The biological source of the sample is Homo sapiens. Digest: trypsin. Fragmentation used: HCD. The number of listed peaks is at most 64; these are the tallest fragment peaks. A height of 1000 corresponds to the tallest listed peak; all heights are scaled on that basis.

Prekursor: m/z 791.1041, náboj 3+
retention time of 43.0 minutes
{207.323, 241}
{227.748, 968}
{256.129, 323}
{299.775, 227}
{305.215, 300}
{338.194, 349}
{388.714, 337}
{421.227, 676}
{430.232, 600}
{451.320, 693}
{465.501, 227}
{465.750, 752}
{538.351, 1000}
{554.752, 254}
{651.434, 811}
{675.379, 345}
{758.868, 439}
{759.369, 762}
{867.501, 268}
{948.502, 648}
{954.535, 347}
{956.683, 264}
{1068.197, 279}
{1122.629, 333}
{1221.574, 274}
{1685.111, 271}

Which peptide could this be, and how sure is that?
[TMTpro]-QNQTTAISTPASSEISK[TMTpro]
Confidence: 0.99

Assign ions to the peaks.
451.320 y1 | 538.351 y2 | 651.434 y3 | 867.501 y5 | 954.535 y6 | 1122.629 y8 | 675.379 b3 | 948.502 b6 | 256.129 int. PAS | 305.215 cleaved tag